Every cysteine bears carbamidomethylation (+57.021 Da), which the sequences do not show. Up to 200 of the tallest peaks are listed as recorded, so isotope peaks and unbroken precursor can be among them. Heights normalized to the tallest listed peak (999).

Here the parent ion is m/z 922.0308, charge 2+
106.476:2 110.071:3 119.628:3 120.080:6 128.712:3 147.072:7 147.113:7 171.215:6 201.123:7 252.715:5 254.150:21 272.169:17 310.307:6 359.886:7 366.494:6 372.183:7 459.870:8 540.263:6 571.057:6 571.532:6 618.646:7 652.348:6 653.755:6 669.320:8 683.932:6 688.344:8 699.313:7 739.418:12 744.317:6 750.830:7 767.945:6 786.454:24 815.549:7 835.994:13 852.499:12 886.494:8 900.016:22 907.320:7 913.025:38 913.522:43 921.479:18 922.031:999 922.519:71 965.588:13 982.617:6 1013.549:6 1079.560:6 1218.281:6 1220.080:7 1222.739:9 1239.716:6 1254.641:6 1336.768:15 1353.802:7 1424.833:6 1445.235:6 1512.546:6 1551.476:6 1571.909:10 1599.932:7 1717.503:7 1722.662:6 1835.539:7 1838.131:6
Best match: ATVFANGSLLLTQVRPR (90%)
Mods: none
Chemical formula: C82H139N25O23
Calculated monoisotopic mass: 1842.0476 Da
Matched intensity: 77%
Bond coverage: 5 of 16
Residues whose order the peaks leave open: A1-T2, V3-F4, N6-L9, L10-R15, P16-R17
Ions assigned: {"120.080": "imm F", "201.123": "int TV", "254.150": "b3-H2O", "272.169": "y2", "739.418": "y6-NH3", "786.454": "b15++", "835.994": "y15++", "852.499": "y7-NH3", "913.025": "precursor-H2O++", "913.522": "precursor-H2O++ 13C", "922.031": "precursor++", "965.588": "y8-NH3", "982.617": "y8", "1222.739": "y11-NH3", "1336.768": "y12-NH3", "1353.802": "y12", "1424.833": "y13", "1571.909": "b15"}

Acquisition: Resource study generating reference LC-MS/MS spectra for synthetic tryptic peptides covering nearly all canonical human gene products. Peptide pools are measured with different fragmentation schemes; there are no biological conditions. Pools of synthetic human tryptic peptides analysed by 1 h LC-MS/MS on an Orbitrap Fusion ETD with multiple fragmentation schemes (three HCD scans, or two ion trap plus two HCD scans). Sample details: run type: standard. The spectra were recorded with HCD fragmentation. These are synthetic peptides, not a digest.